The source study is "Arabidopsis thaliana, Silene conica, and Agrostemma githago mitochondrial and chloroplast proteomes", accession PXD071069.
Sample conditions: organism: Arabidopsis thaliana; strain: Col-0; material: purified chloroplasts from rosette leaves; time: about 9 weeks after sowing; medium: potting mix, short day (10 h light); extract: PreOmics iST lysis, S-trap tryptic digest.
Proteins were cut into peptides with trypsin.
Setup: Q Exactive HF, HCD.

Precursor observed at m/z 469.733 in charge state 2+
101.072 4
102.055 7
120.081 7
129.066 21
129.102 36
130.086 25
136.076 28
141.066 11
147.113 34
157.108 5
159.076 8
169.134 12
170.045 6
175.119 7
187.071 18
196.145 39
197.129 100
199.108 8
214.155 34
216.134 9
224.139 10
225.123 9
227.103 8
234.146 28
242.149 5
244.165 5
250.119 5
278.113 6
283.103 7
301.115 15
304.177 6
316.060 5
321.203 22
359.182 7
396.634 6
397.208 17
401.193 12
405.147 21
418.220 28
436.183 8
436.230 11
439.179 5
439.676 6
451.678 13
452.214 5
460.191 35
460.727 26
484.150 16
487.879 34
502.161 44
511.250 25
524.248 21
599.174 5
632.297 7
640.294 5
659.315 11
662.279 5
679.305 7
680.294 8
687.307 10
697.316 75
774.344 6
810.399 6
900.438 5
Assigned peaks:
| m/z | ion |
|---|---|
| 101.072 | a1 |
| 102.055 | imm E |
| 129.102 | y1-H2O |
| 130.086 | y1-NH3 |
| 136.076 | imm Y |
| 147.113 | y1 |
| 214.155 | a2 |
| 216.134 | y2-H2O |
| 224.139 | b2-H2O |
| 225.123 | b2-NH3 |
| 234.146 | y2 |
| 242.149 | b2 |
| 283.103 | int(GEN-H2O) |
| 301.115 | int(GEN) |
| 397.208 | y3 |
| 460.727 | precursor-H2O 2+ |
| 511.250 | y4 |
| 524.248 | b5-H2O |
| 640.294 | y5 |
| 679.305 | y6-H2O |
| 680.294 | y6-NH3 |
| 687.307 | b6-H2O |
| 697.316 | y6 |
| 774.344 | b7-H2O |
| 810.399 | y7 |
Possible sequences:
1. QIGENYSK (99%)
Modifications: none
Molecular formula: C40H63N11O15
Backbone bonds with an ion: 7 of 7
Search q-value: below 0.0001
Precursor neutral mass: 937.451 Da